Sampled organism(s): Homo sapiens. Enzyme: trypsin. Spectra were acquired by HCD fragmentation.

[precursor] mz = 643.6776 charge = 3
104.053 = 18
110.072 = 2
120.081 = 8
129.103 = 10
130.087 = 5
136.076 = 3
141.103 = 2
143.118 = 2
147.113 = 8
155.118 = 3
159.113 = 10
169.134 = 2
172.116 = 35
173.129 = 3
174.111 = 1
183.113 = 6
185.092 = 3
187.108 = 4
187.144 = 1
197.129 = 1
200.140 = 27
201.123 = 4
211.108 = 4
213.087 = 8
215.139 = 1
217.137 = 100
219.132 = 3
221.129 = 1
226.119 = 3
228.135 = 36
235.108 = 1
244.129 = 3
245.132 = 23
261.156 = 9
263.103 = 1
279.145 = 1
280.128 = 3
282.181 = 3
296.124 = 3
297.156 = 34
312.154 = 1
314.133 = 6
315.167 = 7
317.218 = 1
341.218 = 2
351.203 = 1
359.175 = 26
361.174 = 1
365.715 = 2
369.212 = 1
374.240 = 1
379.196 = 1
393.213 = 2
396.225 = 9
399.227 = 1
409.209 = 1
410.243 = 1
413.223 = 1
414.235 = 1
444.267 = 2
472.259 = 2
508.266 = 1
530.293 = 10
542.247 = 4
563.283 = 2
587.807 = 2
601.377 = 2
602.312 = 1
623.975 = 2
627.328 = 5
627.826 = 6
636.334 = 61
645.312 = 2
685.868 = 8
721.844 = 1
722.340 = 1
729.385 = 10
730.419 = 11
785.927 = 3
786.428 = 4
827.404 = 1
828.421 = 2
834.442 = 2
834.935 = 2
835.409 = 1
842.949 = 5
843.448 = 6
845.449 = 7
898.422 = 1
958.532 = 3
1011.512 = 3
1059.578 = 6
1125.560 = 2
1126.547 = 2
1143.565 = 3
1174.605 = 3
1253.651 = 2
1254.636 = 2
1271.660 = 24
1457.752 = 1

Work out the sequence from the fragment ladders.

With m/z 643.6776 and charge 3+, the precursor has a neutral mass of 1928.011 Da.

y series (read from the C-terminus; start 19.018, water plus a proton):
y1 147.113: +128.095 = K
y2 261.156: +114.043 = N
y3 374.240: +113.084 = L/I
y5 601.377: +227.137 = a gap that could be A + R, or L/I + N, or Q + V
y6 730.419: +129.042 = E
y7 845.449: +115.030 = D
y8 958.532: +113.083 = L/I
y9 1059.578: +101.046 = T
y10 1174.605: +115.027 = D
y11 1271.660: +97.055 = P
y 1457.752: +186.092 = a gap that could be W, or S + V
The last y ion falls 471.27 short of MH+, which corresponds to an unread stretch

Take a proton (1.007) as the start and read the b series from the N-terminus:
b2 245.132: +244.125 = a gap that could be F + P, or L/I + M
b3 359.175: +114.043 = N
b4 472.259: +113.084 = L/I

Sequence with mass gaps: [244.125 Da]NL[186.092 Da]PDTLDE[227.137 Da]LNK. Mass does not tell L from I, so L stands for either.

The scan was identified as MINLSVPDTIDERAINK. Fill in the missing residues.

Gap 244.125 -> MI (244.125)
Gap 186.092 -> SV (186.100)
Gap 227.137 -> RA (227.138)
The peptide's calculated mass is 1928.004 Da.

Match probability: 0.99
Annotation: 104.053 imm(M) | 129.103 y1-H2O | 130.087 y1-NH3 | 147.113 y1 | 159.113 internal SV-CO | 169.134 internal VP-CO | 173.129 internal LS-CO | 183.113 internal LS-H2O | 185.092 internal PD-CO | 187.108 internal SV | 187.144 internal TI-CO | 197.129 internal VP | 200.140 internal IN-CO | 201.123 internal LS | 213.087 internal PD | 215.139 internal TI | 217.137 a2 | 228.135 internal IN | 244.129 y2-NH3 | 245.132 b2 | 261.156 y2 | 296.124 internal PDT-H2O | 297.156 internal NLS-H2O | 312.154 internal VPD | 314.133 internal PDT | 315.167 internal NLS | 341.218 internal INL | 359.175 b3 | 365.715 y6++ | 374.240 y3 | 414.235 internal NLSV | 444.267 a4 | 472.259 b4 | 530.293 y9++ | 542.247 internal PDTID | 587.807 y10++ | 601.377 y5 | 627.328 y11-H2O++ | 627.826 y11-NH3++ | 636.334 y11++ | 685.868 y12++ | 729.385 y13++ | 730.419 y6 | 785.927 y14++ | 786.428 y14++ isotope | 828.421 y7-NH3 | 834.442 y15-NH3++ | 834.935 b15++ | 842.949 y15++ | 843.448 y15++ isotope | 845.449 y7 | 958.532 y8 | 1059.578 y9 | 1174.605 y10 | 1253.651 y11-H2O | 1254.636 y11-NH3 | 1271.660 y11 | 1457.752 y13